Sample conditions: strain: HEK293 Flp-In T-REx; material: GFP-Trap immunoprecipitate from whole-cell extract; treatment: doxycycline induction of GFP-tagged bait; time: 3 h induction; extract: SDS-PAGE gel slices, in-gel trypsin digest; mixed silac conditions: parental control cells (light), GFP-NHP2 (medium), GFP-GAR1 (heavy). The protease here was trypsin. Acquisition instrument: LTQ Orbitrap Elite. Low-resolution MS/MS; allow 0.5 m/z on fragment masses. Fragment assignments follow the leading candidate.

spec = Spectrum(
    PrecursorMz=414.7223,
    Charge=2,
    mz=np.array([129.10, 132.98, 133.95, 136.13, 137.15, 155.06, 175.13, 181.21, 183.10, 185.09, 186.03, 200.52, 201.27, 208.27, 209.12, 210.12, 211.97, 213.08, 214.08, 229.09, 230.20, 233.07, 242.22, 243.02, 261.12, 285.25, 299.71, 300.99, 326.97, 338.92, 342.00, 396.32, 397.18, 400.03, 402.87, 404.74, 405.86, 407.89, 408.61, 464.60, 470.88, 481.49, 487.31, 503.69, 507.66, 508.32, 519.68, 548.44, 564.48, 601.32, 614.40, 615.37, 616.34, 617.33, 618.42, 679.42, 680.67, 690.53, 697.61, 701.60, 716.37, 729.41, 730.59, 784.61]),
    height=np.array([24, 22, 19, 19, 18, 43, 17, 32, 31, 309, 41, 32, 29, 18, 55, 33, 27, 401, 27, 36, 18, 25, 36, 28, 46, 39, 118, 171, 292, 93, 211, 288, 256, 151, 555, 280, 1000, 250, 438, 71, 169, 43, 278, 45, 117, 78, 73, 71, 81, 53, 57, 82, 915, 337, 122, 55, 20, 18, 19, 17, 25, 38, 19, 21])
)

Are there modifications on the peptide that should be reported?
Yes, oxidation on M6 and a heavy SILAC label on K8.

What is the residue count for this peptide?
8 amino acid residues.

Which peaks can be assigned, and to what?
m/z 155.06: y1+ +K[+8.0142]
m/z 487.31: y5+
m/z 616.34: y6+ +E
m/z 729.41: y7+ +L
m/z 213.08: b2+ +VL
m/z 299.71: y6-H2O++
m/z 185.09: a2+
m/z 405.86: precursor-H2O++
m/z 730.59: y7+ M+1

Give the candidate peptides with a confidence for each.
VLEAGM[+15.9949]GK[+8.0142] (99%)

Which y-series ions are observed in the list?
y1, y5, y6 and y7.